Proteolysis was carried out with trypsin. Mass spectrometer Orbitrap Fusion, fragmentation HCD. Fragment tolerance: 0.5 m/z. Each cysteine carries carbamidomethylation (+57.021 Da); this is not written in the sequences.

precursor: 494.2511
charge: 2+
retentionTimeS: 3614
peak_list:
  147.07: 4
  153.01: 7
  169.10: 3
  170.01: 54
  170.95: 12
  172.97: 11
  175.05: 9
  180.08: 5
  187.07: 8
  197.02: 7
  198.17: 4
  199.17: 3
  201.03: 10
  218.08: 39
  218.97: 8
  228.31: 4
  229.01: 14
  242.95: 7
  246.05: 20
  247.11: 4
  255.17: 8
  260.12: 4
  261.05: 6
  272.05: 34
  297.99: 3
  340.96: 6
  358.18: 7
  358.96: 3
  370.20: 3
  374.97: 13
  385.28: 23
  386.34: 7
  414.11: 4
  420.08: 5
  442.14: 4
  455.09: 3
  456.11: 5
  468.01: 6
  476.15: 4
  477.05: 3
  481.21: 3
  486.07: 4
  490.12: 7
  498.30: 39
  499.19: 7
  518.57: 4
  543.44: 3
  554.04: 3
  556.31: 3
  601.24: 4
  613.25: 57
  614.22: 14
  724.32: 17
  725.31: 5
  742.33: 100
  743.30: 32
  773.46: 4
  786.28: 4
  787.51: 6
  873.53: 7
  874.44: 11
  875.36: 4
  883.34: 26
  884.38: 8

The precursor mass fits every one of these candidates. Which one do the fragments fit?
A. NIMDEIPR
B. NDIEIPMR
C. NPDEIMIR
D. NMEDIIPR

D

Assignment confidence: high
Ions assigned:
175.05: y1
272.05: y2
385.28: y3
498.30: y4
613.25: y5
742.33: y6
246.05: b2
374.97: b3
490.12: b4
255.17: y2-NH3
481.21: y4-NH3
724.32: y6-H2O
229.01: b2-NH3
358.18: b3-NH3
218.08: a2
386.34: y3 isotope
499.19: y4 isotope
614.22: y5 isotope
743.30: y6 isotope